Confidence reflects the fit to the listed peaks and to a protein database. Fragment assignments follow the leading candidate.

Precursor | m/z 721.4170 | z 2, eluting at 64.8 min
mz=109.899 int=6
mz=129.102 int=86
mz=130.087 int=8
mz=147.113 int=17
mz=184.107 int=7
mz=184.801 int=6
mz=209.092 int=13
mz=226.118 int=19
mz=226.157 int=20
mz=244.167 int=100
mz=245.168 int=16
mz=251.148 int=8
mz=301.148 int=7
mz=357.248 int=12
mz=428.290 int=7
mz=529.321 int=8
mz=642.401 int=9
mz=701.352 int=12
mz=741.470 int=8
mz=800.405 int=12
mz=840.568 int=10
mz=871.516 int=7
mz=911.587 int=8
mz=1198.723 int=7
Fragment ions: 147.113 is y1 +K, 244.167 is y2 +P, 357.248 is y3 +L, 428.290 is y4 +A, 840.568 is y8, 911.587 is y9 +A, 1198.723 is y12 +GTE, 301.148 is b3 +DKG, 701.352 is b7, 800.405 is b8 +V, 129.102 is y1-H2O, 130.087 is y1-NH3, 226.157 is y2-H2O, 226.118 is b2-H2O
Candidates, best first: {"DKGTEAVVLTALPK": "confident"}
Modified residues: none; Calculated mass: 1440.8188 Da; Explained intensity: 79%; Organism: Streptococcus pneumoniae; Measured neutral mass: 1440.819 Da; Residues the ladder does not order: D1-K2, T4-E5, L9-T10

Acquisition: Species in the dataset: Streptococcus pneumoniae TIGR4 and Streptococcus pneumoniae D39. The peptides result from digestion with trypsin. The instrument was Q Exactive HF, and the fragmentation method was HCD.